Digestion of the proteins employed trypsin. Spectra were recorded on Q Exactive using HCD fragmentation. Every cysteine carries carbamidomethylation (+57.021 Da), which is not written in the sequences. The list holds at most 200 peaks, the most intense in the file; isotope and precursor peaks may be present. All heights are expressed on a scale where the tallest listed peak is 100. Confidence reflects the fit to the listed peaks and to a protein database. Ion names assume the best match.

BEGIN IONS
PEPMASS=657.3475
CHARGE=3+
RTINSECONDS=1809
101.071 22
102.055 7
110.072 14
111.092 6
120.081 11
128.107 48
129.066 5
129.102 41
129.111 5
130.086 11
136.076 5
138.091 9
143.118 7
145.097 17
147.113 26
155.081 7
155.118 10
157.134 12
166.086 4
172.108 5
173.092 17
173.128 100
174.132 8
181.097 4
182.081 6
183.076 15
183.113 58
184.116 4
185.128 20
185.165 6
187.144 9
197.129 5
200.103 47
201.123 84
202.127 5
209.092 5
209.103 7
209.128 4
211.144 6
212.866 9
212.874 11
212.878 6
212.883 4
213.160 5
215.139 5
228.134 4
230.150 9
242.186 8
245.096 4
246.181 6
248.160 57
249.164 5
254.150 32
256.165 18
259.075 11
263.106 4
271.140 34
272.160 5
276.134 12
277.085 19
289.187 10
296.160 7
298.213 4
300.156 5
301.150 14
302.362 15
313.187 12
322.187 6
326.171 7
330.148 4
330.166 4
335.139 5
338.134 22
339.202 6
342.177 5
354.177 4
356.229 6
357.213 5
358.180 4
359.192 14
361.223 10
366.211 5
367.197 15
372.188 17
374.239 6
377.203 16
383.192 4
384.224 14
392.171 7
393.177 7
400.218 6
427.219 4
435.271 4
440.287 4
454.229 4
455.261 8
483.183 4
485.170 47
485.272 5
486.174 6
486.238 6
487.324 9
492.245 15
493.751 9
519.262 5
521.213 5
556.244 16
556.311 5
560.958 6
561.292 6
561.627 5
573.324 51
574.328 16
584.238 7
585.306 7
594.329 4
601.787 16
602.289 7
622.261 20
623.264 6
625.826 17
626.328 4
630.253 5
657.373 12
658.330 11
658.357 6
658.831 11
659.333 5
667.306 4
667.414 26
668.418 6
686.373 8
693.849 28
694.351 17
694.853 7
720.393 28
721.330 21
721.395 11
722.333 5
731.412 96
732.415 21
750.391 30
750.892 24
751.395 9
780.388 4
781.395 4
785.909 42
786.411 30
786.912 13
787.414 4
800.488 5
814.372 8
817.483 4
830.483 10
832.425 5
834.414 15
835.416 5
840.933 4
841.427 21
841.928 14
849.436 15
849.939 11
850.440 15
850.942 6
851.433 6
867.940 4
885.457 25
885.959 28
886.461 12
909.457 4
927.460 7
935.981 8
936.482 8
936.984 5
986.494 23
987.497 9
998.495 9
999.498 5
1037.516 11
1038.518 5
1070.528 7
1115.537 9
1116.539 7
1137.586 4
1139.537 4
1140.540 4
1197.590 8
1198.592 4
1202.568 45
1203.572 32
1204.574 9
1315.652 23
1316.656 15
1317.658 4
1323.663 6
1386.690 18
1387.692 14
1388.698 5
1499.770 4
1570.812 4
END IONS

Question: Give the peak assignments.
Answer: 101.071 imm(Q); 102.055 imm(E); 110.072 imm(H); 120.081 imm(F); 129.102 y1-H2O; 130.086 y1-NH3; 145.097 internal-TA-CO; 147.113 y1; 155.081 internal-TA-H2O; 157.134 internal-AL-CO; 172.108 internal-AQ-CO; 173.092 internal-TA; 173.128 a2; 174.132 a2 iso1; 183.113 b2-H2O; 184.116 b2-H2O iso1; 185.128 internal-AL; 197.129 internal-PV; 200.103 internal-AQ; 201.123 b2; 202.127 b2 iso1; 230.150 y2-H2O; 248.160 y2; 249.164 y2 iso1; 254.150 b3-H2O; 256.165 internal-ALA; 271.140 internal-AQA; 272.160 b3; 298.213 internal-LAI; 301.150 internal-TAQ; 313.187 internal-QAL; 326.171 internal-PVE; 330.166 internal-ISE; 359.192 y3-H2O; 372.188 internal-TAQA; 377.203 y3; 383.192 b4-NH3; 384.224 internal-AQAL; 400.218 b4; 427.219 internal-PVET; 454.229 b5-NH3; 483.183 internal-SEHE; 493.751 y8++; 573.324 y5; 574.328 y5 iso1; 601.787 y10++; 602.289 y10++ iso1; 625.826 b12++; 626.328 b12++ iso1; 693.849 y12++; 694.351 y12++ iso1; 694.853 y12++ iso2; 720.393 y6; 721.395 y6 iso1; 750.391 y13++; 750.892 y13++ iso1; 751.395 y13++ iso2; 785.909 y14++; 786.411 y14++ iso1; 786.912 y14++ iso2; 787.414 y14++ iso3; 840.933 y15-H2O++; 841.427 y15-NH3++; 841.928 y15-NH3++ iso1; 849.436 y7; 850.440 y7 iso1; 885.457 y16++; 885.959 y16++ iso1; 886.461 y16++ iso2; 927.460 y17-NH3++; 935.981 y17++; 936.482 y17++ iso1; 936.984 y17++ iso2; 986.494 y8; 987.497 y8 iso1; 1115.537 y9; 1116.539 y9 iso1; 1202.568 y10; 1203.572 y10 iso1; 1204.574 y10 iso2; 1315.652 y11; 1316.656 y11 iso1; 1317.658 y11 iso2; 1386.690 y12; 1387.692 y12 iso1; 1388.698 y12 iso2; 1499.770 y13; 1570.812 y14

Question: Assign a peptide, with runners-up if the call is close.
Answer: VTAQALAISEHEFPVETK (confident, 99%)

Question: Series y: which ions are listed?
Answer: y1, y2, y3, y5, y6, y7, y8, y9, y10, y11, y12, y13, y14, y16 and y17.